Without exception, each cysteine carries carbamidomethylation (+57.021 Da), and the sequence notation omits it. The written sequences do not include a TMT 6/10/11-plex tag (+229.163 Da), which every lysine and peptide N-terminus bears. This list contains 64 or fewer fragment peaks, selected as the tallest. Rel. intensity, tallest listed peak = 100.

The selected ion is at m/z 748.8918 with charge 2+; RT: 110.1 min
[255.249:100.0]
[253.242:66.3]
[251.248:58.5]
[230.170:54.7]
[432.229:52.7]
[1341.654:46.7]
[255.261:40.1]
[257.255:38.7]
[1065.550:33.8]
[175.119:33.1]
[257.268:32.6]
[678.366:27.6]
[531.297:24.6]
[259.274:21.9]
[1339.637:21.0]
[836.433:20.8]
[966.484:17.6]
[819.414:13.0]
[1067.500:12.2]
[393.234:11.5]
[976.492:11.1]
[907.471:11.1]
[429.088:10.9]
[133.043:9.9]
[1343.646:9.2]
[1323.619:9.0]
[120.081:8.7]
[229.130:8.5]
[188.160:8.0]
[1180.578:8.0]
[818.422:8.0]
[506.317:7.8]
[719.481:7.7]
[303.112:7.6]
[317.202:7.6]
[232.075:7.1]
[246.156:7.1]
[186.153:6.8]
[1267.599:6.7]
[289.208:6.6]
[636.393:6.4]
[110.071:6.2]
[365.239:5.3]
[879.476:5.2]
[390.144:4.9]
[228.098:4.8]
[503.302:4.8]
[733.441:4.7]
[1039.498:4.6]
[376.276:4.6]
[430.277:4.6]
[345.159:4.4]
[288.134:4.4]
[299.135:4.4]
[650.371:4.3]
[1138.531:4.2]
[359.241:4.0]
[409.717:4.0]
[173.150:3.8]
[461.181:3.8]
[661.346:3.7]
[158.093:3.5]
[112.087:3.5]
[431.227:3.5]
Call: SDVFASACAIAR [very strong]
Modified residues: only the fixed ones
Molecular formula: C61[13C]4H106N17[15N]O20S
Precursor error: +2.3 ppm
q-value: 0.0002
Source protein: Aminopeptidase like 1 (A0A3Q2DV42)
Protein positions: 118-129
Protein's organism: Cyprinodon variegatus
Observed mass: 1495.769 Da
What each peak is:
mz,ion
112.087,imm. R-17
120.081,imm. F
133.043,imm. C(cam)
158.093,y1-17
175.119,y1
229.130,y2-17
230.170,tag ion
246.156,y2
289.208,a1
303.112,int ACA
317.202,b1
345.159,int CAI
359.241,y3
390.144,int ASAC
430.277,y4
432.229,b2
503.302,a3
531.297,b3
650.371,a4
661.346,y6
678.366,b4
818.422,b6-18
819.414,y8
836.433,b6
879.476,a7
907.471,b7
966.484,y9
1065.550,y10
1067.500,b8
1138.531,b9
1180.578,y11

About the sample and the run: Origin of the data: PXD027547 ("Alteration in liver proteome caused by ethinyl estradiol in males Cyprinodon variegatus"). Material from Cyprinodon variegatus was analysed. Conditions of this sample: run type: fraction series; material: liver; sex: male; TMT mix: 5 ethinyl estradiol 100 ng/L pools and 5 solvent control (DMSO) pools; time: 7 days exposure. The proteins were cleaved with trypsin. The instrument used was LTQ Orbitrap Elite.